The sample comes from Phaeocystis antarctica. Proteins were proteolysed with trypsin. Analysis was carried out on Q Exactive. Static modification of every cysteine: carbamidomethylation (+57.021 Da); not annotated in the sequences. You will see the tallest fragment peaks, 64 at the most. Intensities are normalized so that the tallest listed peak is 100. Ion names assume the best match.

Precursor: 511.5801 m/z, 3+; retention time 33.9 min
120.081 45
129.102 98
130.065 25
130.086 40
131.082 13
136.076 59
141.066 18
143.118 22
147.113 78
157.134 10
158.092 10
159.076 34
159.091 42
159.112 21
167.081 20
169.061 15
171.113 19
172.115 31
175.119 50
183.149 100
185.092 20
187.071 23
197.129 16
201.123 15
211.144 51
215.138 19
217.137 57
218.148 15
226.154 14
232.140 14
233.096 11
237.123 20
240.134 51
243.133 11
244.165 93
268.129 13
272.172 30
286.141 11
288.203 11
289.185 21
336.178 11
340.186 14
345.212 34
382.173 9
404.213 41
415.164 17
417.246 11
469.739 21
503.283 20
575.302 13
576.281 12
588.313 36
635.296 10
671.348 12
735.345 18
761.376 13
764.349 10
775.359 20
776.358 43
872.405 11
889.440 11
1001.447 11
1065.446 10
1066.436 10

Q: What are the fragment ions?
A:
mz,ion
129.10,y1-H2O
130.09,y1-NH3
131.08,a2
141.07,b2-H2O
147.11,y1
159.08,b2
201.12,y2-NH3
218.15,y2
240.13,b3-H2O
286.14,int(VDA)
289.19,y3
340.19,int(PLE)
404.21,y4
503.28,y5
764.35,y7
872.41,y9-CH4SO
1001.45,y10-CH4SO
1065.45,y10

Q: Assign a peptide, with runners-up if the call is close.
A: ASVPLEGDNM[Oxidation]VDAAK, 99%